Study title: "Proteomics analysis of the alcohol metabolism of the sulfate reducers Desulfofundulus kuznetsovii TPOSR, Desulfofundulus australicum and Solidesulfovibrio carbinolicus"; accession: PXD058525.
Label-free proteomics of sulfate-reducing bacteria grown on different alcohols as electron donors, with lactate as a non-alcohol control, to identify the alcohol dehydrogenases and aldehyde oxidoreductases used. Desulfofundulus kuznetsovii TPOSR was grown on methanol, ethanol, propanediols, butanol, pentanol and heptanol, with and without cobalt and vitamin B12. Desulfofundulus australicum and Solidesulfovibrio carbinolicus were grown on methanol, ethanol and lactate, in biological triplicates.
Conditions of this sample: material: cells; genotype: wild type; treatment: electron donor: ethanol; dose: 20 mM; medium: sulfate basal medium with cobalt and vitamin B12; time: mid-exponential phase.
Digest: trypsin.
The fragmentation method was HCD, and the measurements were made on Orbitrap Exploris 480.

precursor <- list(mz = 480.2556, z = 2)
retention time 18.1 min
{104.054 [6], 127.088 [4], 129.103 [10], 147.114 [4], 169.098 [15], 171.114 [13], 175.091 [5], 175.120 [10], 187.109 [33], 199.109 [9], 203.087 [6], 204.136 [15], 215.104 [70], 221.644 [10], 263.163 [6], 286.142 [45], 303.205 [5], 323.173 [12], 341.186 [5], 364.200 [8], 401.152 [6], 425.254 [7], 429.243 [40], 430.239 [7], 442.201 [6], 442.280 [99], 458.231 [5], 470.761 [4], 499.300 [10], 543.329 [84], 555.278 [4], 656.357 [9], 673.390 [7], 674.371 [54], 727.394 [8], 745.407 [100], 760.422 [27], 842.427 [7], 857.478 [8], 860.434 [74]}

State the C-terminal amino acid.
That is arginine (R).

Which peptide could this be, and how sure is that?
VDAMTPIGR
Confidence: firm, 99%
Also possible: none close

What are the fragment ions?
175.120 (y1 +R); 442.280 (y4 +PIG); 221.644 (y4++); 543.329 (y5 +T); 674.371 (y6 +M); 745.407 (y7 +A); 860.434 (y8 +D); 215.104 (b2 +VD); 286.142 (b3 +A); 425.254 (y4-NH3); 263.163 (y5-H2O++); 656.357 (y6-H2O); 727.394 (y7-H2O); 364.200 (y7-H2O++); 842.427 (y8-H2O); 187.109 (a2); 171.114 (internal-IG); 175.091 (internal-AM-CO); 199.109 (internal-TP); 203.087 (internal-AM); 104.054 (immonium M)

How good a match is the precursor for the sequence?
The calculated m/z equals 480.2526; accordingly, the error equals +6.3 ppm.